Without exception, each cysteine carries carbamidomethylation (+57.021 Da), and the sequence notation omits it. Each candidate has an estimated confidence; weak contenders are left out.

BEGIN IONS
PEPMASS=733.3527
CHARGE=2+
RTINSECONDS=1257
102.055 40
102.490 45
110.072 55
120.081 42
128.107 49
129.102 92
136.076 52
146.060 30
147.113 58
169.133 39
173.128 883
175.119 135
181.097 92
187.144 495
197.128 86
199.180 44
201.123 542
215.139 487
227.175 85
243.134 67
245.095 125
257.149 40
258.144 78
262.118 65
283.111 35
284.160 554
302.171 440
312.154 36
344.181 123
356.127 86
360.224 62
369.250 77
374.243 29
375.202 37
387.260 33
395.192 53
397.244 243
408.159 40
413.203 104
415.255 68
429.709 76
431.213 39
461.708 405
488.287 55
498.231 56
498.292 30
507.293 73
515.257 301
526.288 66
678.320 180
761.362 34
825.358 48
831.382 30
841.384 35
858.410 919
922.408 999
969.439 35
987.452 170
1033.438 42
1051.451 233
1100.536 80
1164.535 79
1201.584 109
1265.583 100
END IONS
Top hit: SITLEPM[Oxidation]NPYER
Estimated confidence: near certain
Modifications: oxidation on M7; Calculated monoisotopic mass: 1464.6919 Da; Mass error: -0.7 ppm; Bond coverage: 7 of 11; From protein: RNA-binding protein KhpB (jag, L7VW09); Residues: 164-175; Observed mass: 1464.691 Da
Assigned peaks:
175.119 → y1
678.320 → y5
825.358 → y6
922.408 → y7
461.708 → y7^2
1051.451 → y8
1164.535 → y9
1265.583 → y10
201.123 → b2
302.171 → b3
415.255 → b4
761.362 → y6-CH4SO
858.410 → y7-CH4SO
429.709 → y7-CH4SO^2
987.452 → y8-CH4SO
1033.438 → y8-H2O
1100.536 → y9-CH4SO
1201.584 → y10-CH4SO
284.160 → b3-H2O
397.244 → b4-H2O
526.288 → b5-H2O
173.128 → a2
387.260 → a4
187.144 → int IT-CO
197.128 → int IT-H2O
215.139 → int IT
243.134 → int LE
245.095 → int PM[Oxidation]
344.181 → int TLE
102.055 → imm(E)
136.076 → imm(Y)

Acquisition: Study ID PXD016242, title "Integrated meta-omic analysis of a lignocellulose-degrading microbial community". Sample details: organism: SEM1b microbial consortium (Ruminiclostridium thermocellum, Coprothermobacter proteolyticus, Methanothermobacter thermautotrophicus and others); material: cells from culture; medium: spruce cellulose medium; time: 13 h. Enzymatic digestion was performed using trypsin. Data were collected with HCD fragmentation on Q Exactive.